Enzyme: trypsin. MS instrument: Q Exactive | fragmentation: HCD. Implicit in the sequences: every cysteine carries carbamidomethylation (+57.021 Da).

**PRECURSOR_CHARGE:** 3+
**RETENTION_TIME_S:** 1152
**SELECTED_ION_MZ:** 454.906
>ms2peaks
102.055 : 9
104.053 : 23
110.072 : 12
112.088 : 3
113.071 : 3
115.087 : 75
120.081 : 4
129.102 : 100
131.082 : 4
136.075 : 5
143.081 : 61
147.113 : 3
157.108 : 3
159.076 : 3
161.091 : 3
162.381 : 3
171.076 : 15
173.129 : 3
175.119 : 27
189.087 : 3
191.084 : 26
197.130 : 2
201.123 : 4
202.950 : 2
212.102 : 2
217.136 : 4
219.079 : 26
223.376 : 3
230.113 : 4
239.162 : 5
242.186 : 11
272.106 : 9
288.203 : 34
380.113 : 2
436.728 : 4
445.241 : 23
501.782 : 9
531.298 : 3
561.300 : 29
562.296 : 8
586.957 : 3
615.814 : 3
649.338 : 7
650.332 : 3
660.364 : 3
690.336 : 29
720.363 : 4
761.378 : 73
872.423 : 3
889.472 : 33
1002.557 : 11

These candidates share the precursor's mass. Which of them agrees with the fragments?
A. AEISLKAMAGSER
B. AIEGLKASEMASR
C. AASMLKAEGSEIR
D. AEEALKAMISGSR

Best fit: C
Matched b and y fragment ions: 1 for A, 1 for B, 11 for C and 2 for D.

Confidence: 0.99
Fragment ions: 102.055 -> immonium E, 104.053 -> immonium M, 112.088 -> immonium R-NH3, 115.087 -> a2, 131.082 -> internal-AS-CO, 143.081 -> b2, 157.108 -> y1-H2O, 159.076 -> internal-AS, 175.119 -> y1, 191.084 -> internal-SM-CO, 212.102 -> b3-H2O, 219.079 -> internal-SM, 230.113 -> b3, 242.186 -> internal-LK, 288.203 -> y2, 436.728 -> y8-NH3 2+, 445.241 -> y8 2+, 501.782 -> y9 2+, 561.300 -> y5, 690.336 -> y6, 761.378 -> y7, 889.472 -> y8, 1002.557 -> y9